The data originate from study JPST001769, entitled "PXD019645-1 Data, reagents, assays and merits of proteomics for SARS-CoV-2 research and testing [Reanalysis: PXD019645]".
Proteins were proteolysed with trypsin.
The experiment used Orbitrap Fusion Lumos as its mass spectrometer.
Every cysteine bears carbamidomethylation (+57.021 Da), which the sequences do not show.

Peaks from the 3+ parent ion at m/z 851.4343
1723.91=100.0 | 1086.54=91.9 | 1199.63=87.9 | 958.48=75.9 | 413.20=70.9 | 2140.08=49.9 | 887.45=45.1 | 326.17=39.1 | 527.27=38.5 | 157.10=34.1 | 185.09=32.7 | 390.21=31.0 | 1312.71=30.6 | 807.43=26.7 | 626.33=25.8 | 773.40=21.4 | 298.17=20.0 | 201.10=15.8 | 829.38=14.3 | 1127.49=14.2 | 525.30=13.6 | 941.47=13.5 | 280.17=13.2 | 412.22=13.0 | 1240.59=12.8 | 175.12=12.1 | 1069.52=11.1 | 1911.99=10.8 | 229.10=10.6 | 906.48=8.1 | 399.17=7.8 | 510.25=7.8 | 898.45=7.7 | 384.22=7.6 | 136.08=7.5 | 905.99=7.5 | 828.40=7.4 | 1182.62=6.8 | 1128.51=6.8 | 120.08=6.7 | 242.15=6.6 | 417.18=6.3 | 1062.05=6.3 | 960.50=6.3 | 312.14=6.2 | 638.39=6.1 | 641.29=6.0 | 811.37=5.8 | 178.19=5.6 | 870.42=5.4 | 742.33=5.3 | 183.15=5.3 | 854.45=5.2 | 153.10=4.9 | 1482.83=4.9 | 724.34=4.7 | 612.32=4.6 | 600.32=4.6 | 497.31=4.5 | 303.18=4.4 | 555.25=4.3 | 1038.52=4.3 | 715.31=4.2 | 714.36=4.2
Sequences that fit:
1) SPLDPMTSPGSGLILQANFVHSQR 95%
Mods: none
Formula: C111H178N32O35S
Precursor mass error: -1.7 ppm
Explained intensity: 84%
Order taken from the database: S1-P2, P9-S11
Fragment matches: immonium F (120.08), a(2) (157.10), y(1) (175.12), b(2) (185.09), int. PM-28 (201.10), int. PM (229.10), int. LQ (242.15), b(3)-18 (280.17), b(3) (298.17), y(2) (303.18), int. PLD (326.17), y(3) (390.21), b(4) (413.20), int. PMTS (417.18), b(5) (510.25), int. PGSGLI (525.30), y(4) (527.27), y(10)^2 (600.32), y(5) (626.33), b(6) (641.29), b(7)-18 (724.34), y(6) (773.40), b(8)-18 (811.37), b(8) (829.38), y(7)-17 (870.42), y(7) (887.45), y(17)^2 (905.99), y(8) (958.48), y(9)-17 (1069.52), y(9) (1086.54), b(12) (1127.49), y(10) (1199.63), b(13) (1240.59), y(11) (1312.71), y(13) (1482.83), y(16) (1723.91), y(18) (1911.99), y(20) (2140.08)